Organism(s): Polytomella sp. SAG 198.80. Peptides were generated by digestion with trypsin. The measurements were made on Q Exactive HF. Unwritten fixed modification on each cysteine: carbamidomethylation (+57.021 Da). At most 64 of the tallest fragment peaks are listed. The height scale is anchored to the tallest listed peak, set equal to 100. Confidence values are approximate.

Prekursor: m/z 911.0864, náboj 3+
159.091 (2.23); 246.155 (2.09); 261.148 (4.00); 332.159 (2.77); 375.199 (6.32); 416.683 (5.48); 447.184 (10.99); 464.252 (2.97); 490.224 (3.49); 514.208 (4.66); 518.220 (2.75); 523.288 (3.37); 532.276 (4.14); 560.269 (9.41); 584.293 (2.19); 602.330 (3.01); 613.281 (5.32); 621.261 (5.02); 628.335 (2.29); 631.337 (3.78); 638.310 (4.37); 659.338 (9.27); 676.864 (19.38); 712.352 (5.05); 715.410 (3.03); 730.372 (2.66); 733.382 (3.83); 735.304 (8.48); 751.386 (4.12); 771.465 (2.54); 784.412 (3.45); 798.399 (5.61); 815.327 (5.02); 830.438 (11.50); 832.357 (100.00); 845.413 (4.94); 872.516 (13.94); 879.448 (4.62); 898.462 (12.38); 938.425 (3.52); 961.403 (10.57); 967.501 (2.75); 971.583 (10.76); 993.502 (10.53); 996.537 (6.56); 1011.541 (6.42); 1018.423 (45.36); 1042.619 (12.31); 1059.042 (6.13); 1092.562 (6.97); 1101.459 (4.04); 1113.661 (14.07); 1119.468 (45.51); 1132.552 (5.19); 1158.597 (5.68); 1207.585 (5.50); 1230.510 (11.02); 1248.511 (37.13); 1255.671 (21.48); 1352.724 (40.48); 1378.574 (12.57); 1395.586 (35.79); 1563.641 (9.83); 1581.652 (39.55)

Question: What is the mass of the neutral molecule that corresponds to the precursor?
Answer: The m/z less the proton mass (1.00728), all multiplied by 3, is 2730.237 Da.

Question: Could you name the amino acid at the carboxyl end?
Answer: Arginine, written R.

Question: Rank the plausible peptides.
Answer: GLSYAPYADLVWFETGEPNMDEAR
Estimated probability: 99%
Runners-up: none

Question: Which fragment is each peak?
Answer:
Imm-W: 159.091
y2: 246.155
int. YAP: 332.159
y3: 375.199
y7^2: 416.683
int. PYAD: 447.184
y4: 490.224
int. PYADL: 560.269
y5: 621.261
int. PYADLV: 659.338
y6: 735.304
y7-NH3: 815.327
y7: 832.357
b9: 938.425
y8: 961.403
y9: 1018.423
y10-H2O: 1101.459
y10: 1119.468
b11-H2O: 1132.552
y11-H2O: 1230.510
y11: 1248.511
y12: 1395.586
y13-H2O: 1563.641
y13: 1581.652

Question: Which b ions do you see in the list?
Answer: b9.

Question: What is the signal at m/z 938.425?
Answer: m/z 938.425 corresponds to b9, i.e. the first 9 residues (GLSYAPYAD), charge 1+.

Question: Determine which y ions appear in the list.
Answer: y2, y3, y4, y5, y6, y7, y8, y9, y10, y11, y12 and y13.